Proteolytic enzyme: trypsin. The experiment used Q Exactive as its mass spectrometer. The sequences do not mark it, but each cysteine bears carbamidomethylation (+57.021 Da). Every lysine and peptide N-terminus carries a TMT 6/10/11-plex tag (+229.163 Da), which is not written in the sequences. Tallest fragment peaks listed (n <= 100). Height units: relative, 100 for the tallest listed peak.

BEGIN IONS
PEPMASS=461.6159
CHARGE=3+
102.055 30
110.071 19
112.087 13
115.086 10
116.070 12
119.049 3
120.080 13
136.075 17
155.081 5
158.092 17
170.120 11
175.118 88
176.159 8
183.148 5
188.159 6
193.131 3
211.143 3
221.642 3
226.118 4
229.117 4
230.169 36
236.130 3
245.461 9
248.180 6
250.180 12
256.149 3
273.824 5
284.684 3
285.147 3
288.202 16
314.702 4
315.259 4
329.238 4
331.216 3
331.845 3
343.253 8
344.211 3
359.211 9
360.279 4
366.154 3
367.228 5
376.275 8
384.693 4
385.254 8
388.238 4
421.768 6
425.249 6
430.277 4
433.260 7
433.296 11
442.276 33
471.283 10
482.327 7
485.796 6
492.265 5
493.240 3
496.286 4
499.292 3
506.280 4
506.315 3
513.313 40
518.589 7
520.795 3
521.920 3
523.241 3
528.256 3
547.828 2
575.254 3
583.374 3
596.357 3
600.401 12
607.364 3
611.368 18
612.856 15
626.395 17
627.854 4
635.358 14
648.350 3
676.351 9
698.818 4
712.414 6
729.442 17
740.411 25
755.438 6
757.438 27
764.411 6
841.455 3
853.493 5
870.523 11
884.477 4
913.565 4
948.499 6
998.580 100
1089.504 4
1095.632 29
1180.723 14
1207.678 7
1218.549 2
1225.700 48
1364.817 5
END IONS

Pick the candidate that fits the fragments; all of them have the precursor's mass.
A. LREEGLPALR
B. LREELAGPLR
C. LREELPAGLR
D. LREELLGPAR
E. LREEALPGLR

Choice B (LREELAGPLR). Counting the matched b and y ions gives 11 for A, 19 for B, 13 for C, 11 for D and 14 for E.

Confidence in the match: near certain
Fragment matches: 102.055 [E immonium], 112.087 [R-NH3 immonium], 155.081 [GP internal], 158.092 [y1-NH3], 175.118 [y1], 183.148 [PL-CO internal], 193.131 [y3++], 211.143 [PL internal], 221.642 [y4++], 226.118 [AGP internal], 230.169 [cleaved tag], 250.180 [b2++], 288.202 [y2], 314.702 [b3++], 315.259 [a1], 343.253 [b1], 385.254 [y3], 425.249 [y4-NH3], 442.276 [y4], 471.283 [b6++], 482.327 [b2-NH3], 496.286 [y5-NH3], 513.313 [y5], 520.795 [y9++], 600.401 [a3], 611.368 [b3-NH3], 626.395 [y6], 729.442 [a4], 740.411 [b4-NH3], 755.438 [y7], 757.438 [b4], 853.493 [b5-NH3], 870.523 [b5], 884.477 [y8], 998.580 [b7], 1095.632 [b8]